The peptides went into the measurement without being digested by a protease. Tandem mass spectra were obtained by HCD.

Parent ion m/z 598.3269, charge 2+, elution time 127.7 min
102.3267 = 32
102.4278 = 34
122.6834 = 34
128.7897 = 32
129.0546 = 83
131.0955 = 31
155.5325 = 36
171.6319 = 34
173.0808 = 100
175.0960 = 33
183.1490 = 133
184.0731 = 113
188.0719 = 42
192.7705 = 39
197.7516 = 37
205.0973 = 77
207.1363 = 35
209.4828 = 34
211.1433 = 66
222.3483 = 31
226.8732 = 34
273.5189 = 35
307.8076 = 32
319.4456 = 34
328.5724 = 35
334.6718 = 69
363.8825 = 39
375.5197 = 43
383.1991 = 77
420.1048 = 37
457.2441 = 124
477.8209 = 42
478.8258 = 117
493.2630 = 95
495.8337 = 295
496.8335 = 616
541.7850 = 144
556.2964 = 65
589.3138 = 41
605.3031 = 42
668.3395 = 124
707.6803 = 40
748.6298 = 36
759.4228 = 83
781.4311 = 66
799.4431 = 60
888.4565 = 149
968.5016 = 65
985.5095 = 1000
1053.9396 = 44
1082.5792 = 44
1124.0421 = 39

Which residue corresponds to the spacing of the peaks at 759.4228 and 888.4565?
Between the peaks lies a gap of 129.0337, matching glutamate (E), for which the residue mass is 129.0426.

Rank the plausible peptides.
LPPELRGDLW [98%]

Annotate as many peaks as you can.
[(183.1490, "a2+"), (205.0973, "y1+"), (211.1433, "b2+"), (493.2630, "y8++"), (541.7850, "y9++"), (589.3138, "p-H2O++"), (668.3395, "internal PELRGD"), (759.4228, "y6+"), (888.4565, "y7+"), (985.5095, "y8+"), (1082.5792, "y9+")]

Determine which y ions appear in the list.
y1, y6, y7, y8 and y9.